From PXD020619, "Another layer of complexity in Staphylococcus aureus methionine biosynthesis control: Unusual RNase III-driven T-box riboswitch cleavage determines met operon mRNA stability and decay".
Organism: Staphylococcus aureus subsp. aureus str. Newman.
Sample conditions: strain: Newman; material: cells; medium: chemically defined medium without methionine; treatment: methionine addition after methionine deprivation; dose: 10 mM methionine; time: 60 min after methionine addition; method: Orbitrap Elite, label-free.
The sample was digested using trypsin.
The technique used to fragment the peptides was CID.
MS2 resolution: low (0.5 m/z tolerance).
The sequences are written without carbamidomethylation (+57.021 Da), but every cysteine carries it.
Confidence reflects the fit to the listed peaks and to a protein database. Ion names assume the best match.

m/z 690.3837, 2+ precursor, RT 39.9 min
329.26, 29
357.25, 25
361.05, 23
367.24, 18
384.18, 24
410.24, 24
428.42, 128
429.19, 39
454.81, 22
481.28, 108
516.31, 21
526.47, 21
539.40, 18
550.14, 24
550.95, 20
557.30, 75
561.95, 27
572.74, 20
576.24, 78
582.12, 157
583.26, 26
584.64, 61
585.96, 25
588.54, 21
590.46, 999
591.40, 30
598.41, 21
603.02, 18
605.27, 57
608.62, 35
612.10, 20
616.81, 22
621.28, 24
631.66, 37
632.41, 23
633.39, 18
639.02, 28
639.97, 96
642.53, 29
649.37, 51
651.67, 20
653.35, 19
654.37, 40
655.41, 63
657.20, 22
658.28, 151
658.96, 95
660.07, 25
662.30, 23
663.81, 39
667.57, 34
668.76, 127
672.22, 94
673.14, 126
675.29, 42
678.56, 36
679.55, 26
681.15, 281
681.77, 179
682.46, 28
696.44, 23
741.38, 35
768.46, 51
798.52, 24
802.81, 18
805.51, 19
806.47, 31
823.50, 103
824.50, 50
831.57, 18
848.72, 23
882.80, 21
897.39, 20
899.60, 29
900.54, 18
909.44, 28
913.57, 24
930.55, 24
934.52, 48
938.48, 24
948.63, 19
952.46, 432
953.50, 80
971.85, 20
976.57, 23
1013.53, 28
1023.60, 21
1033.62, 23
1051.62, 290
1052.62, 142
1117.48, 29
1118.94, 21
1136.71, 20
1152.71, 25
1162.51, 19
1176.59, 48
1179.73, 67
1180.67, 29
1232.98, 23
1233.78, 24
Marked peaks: 367.24 [y3 +YGK], 481.28 [y5 +GG], 823.50 [y8 +QLT], 952.46 [y9 +E], 1051.62 [y10 +V], 1179.73 [y11 +K], 590.46 [y11++], 639.97 [y12++ +V], 329.26 [b3 +TVK], 428.42 [b4 +V], 557.30 [b5 +E], 798.52 [b7 +QL], 899.60 [b8 +T], 1013.53 [b10 +GG], 1176.59 [b11 +Y], 1233.78 [b12 +G], 806.47 [y8-NH3], 934.52 [y9-H2O], 1033.62 [y10-H2O], 410.24 [b4-H2O], 681.15 [prec-H2O++], 824.50 [y8 isotope], 900.54 [b8 isotope], 953.50 [y9 isotope], 1052.62 [y10 isotope], 1180.67 [y11 isotope]
Peptide call: TVKVEQLTGGYGK - 99%
Modifications: none
Formula: C61H102N16O20
Mass error: +5.2 ppm
Share of listed intensity explained: 54%
Species: Staphylococcus aureus
Neutral mass: 1378.753 Da
Residues whose order the peaks leave open: Q6-L7